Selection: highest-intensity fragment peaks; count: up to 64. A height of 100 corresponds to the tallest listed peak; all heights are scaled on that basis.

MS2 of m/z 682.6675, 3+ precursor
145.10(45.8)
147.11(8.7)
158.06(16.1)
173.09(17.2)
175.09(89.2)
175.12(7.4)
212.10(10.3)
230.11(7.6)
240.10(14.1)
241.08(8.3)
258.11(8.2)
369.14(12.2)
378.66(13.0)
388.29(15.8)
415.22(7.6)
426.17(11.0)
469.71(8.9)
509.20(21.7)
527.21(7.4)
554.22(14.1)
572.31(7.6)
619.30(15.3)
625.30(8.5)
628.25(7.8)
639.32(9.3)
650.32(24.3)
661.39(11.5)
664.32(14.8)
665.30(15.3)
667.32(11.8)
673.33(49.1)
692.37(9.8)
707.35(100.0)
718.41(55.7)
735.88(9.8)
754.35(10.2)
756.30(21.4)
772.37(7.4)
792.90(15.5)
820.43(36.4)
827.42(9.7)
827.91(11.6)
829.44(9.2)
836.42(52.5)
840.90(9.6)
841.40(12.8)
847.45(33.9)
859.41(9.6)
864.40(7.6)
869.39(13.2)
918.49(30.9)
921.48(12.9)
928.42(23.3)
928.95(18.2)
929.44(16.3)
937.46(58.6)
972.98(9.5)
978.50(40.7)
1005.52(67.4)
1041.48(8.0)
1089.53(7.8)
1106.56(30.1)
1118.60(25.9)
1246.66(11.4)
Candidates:
#1 TAW[Oxidation]SNSHQISAEGGTDKIK (prob. 90%)
Mods: oxidation on W3
Monoisotopic mass: 2044.9814 Da
Backbone bonds with an ion: 15 of 18
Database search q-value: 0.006
Protein's organism: Segatella baroniae
What each peak is: 145.10 [a2+], 147.11 [y1+], 173.09 [b2+], 240.10 [int AEG-H2O], 258.11 [int AEG], 388.29 [y3+], 415.22 [y8-H2O++], 625.30 [y17+++], 661.39 [y6+], 692.37 [y13++], 718.41 [y7+], 735.88 [y14++], 792.90 [y15++], 827.42 [y16-H2O++], 827.91 [y16-NH3++], 829.44 [y8-H2O+], 836.42 [y16++], 847.45 [y8+], 918.49 [y9+], 928.95 [y17-NH3++], 937.46 [y17++], 972.98 [y18++], 1005.52 [y10+], 1041.48 [b9+], 1118.60 [y11+], 1246.66 [y12+]

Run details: The sample was sourced from Segatella baroniae B14. Sample details: strain: B14; material: cells; medium: M2-B. The digesting enzyme was trypsin. Which instrument and fragmentation? Q Exactive HF and HCD.